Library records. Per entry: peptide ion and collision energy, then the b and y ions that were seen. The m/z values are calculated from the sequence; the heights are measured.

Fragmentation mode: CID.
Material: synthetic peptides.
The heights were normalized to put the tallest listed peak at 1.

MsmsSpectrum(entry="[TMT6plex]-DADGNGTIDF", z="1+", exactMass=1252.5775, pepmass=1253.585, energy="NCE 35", masses=np.array([416.234, 531.261, 588.283, 702.326, 759.347, 860.395, 909.395, 973.479, 1088.506]), heights=np.array([0.030, 0.440, 0.030, 0.100, 0.070, 0.190, 0.020, 0.190, 1.000]), annotation=["b2", "b3", "b4", "b5", "b6", "b7", "y9", "b8", "b9"])

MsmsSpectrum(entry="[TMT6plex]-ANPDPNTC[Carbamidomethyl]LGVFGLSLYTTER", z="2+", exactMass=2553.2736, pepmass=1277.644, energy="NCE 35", masses=np.array([415.250, 512.303, 627.330, 669.320, 724.383, 782.404, 838.426, 858.935, 869.436, 915.956, 939.473, 964.483, 982.520, 1021.996, 1039.542, 1070.523, 1099.504, 1127.544, 1186.610, 1212.588, 1285.679, 1342.700, 1368.678, 1455.784, 1515.746, 1615.815, 1685.852, 1716.863, 1830.906, 1885.968, 1927.958]), heights=np.array([0.080, 0.020, 0.650, 0.010, 0.010, 0.010, 0.040, 0.020, 0.070, 0.010, 0.020, 0.020, 0.020, 0.020, 0.090, 0.030, 0.030, 0.020, 0.140, 0.060, 0.010, 0.110, 0.080, 0.030, 0.060, 0.060, 0.040, 0.040, 0.020, 0.020, 1.000]), annotation=["b2", "b3", "b4", "y5", "b5", "y6", "b6", "y15²⁺", "y7", "y16²⁺", "b7", "y17²⁺", "y8", "y18²⁺", "y9", "y19²⁺", "b8", "y20²⁺", "y10", "b9", "y11", "y12", "b11", "y13", "b12", "y14", "b14", "y15", "y16", "b16", "y17"])

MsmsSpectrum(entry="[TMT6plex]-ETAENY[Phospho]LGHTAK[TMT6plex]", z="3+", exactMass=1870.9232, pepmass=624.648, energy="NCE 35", masses=np.array([274.684, 343.213, 359.213, 371.724, 376.276, 428.266, 447.313, 460.260, 531.298, 548.361, 549.781, 606.802, 660.340, 662.792, 671.324, 685.419, 706.842, 713.316, 742.441, 748.835, 757.366, 774.383, 855.525, 1017.413, 1130.497, 1187.518]), heights=np.array([0.010, 0.130, 0.130, 0.070, 0.330, 0.110, 0.930, 0.060, 0.100, 1.000, 0.370, 0.470, 0.220, 0.510, 0.050, 0.120, 0.030, 0.220, 0.360, 0.160, 0.200, 0.190, 0.050, 0.230, 0.250, 0.280]), annotation=["y3²⁺", "y4²⁺", "b1", "y5²⁺", "y1", "y6²⁺", "y2", "b2", "b3", "y3", "y7²⁺", "y8²⁺", "b4", "b9²⁺", "y9²⁺", "y4", "y10²⁺", "b10²⁺", "y5", "b11²⁺", "y11²⁺", "b5", "y6", "b6", "b7", "b8"])

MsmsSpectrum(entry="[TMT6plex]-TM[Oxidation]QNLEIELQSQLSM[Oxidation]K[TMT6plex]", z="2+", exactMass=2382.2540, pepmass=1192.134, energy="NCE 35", masses=np.array([610.343, 938.518, 962.481, 1066.576, 1075.566, 1179.661, 1204.608, 1308.703, 1317.692, 1421.787, 1445.751, 1550.830, 1773.925]), heights=np.array([0.500, 1.000, 1.000, 0.500, 1.000, 1.000, 0.500, 1.000, 0.500, 1.000, 1.000, 0.500, 0.500]), annotation=["y3", "y6", "b6", "y7", "b7", "y8", "b8", "y9", "b9", "y10", "b10", "y11", "b13"])